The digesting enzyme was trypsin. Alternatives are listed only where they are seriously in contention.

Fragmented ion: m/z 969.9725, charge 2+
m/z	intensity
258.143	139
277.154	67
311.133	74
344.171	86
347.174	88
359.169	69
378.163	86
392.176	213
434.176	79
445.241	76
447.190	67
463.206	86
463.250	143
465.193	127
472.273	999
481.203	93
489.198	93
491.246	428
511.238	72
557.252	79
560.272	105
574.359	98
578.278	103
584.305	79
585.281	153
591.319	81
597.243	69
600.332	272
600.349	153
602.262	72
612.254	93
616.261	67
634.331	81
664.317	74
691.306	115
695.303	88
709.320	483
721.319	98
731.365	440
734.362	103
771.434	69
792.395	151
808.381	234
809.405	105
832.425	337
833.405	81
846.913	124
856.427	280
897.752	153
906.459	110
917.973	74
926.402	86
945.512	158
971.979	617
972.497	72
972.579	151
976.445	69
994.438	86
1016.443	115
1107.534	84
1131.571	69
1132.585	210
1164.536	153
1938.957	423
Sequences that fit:
  IDYVSMVDALTMQPVEK	0.98
PTMs: none
Precursor error: -9.0 ppm
Share of listed intensity explained: 48%
Backbone bonds with an ion: 10 of 16
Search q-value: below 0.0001
Observed mass: 1937.930 Da
Peak identities: 258.143 (y2-H2O); 378.163 (int. DYV); 392.176 (b3); 463.250 (a4); 465.193 (int. DYVS); 472.273 (y4); 491.246 (b4); 560.272 (b5-H2O); 578.278 (b5); 600.332 (y5); 691.306 (b6-H2O); 709.320 (b6); 731.365 (y6); 808.381 (b7); 832.425 (y7); 846.913 (y15-H2O++); 945.512 (y8); 976.445 (b9-H2O); 994.438 (b9); 1107.534 (b10); 1131.571 (y10)